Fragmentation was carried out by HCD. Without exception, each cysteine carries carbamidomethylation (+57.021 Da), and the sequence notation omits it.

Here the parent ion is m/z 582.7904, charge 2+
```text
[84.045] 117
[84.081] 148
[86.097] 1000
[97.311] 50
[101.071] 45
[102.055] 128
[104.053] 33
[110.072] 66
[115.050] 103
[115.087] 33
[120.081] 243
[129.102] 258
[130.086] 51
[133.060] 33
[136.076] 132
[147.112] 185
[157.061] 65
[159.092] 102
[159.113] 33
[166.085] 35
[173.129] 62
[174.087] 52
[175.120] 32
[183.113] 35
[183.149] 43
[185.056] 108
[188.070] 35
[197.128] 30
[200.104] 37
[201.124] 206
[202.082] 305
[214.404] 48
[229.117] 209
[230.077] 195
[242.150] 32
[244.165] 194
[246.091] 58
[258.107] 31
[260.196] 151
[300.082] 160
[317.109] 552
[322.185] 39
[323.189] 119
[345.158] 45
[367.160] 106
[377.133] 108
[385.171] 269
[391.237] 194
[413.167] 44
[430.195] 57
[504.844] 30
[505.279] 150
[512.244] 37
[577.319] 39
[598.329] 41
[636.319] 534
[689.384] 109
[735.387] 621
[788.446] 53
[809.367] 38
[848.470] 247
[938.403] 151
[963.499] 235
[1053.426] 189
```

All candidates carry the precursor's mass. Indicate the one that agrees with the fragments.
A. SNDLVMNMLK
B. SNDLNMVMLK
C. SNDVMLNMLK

SNDLVMNMLK, candidate A.

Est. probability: 0.99
Explained peaks: y1+ (147.112) | y2+ (260.196) | y3+ (391.237) | y4+ (505.279) | y5+ (636.319) | y6+ (735.387) | y7+ (848.470) | y8+ (963.499) | b2+ (202.082) | b3+ (317.109) | b4+ (430.195) | y1-H2O+ (129.102) | y1-NH3+ (130.086) | b2-NH3+ (185.056) | b3-NH3+ (300.082) | b4-NH3+ (413.167) | a2+ (174.087) | int. DL-CO (201.124) | int. DL (229.117) | int. ND (230.077) | int. MN (246.091) | int. VMN (345.158) | int. MNM (377.133) | imm. K-NH3 (84.081) | imm. L/I (86.097) | imm. M (104.053)